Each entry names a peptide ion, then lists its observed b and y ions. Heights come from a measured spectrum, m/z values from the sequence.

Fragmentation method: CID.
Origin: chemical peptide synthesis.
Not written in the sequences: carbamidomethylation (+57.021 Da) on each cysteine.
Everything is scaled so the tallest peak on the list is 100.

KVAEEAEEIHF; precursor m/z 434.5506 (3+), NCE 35
166.086	10	y_1
228.171	5	b_2
273.140	7	y_4++
279.150	13	b_5++
299.208	7	b_3
303.145	25	y_2
314.669	44	b_6++
337.661	27	y_5++
373.179	32	y_6++
379.190	46	b_7++
416.229	75	y_3
428.250	10	b_4
443.711	22	b_8++
500.253	17	b_9++
502.222	4	y_8++
537.741	6	y_9++
545.272	100	y_4
557.293	88	b_5
568.783	23	b_10++
587.275	5	y_10++
628.330	53	b_6
674.314	83	y_5
745.352	10	y_6
757.373	13	b_7
886.415	4	b_8

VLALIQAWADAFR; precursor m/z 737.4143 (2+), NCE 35
213.160	2	b_2
284.197	14	b_3
322.187	14	y_2
383.188	2	y_6++
393.224	14	y_3
397.281	29	b_4
482.735	12	y_8++
508.251	59	y_4
510.365	34	b_5
539.277	2	y_9++
579.289	50	y_5
595.819	2	y_10++
631.338	14	y_11++
638.424	27	b_6
687.880	3	y_12++
709.461	77	b_7
765.368	79	y_6
836.405	58	y_7
895.540	28	b_8
964.464	100	y_8
966.577	36	b_9
1077.548	47	y_9
1081.604	10	b_10
1152.641	14	b_11
1190.632	10	y_10
1261.669	11	y_11
1299.710	13	b_12

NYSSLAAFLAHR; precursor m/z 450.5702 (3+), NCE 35
278.114	9	b_2
357.706	3	y_6++
383.215	2	y_3
393.224	5	y_7++
493.283	13	y_9++
536.799	100	y_10++
618.330	9	y_11++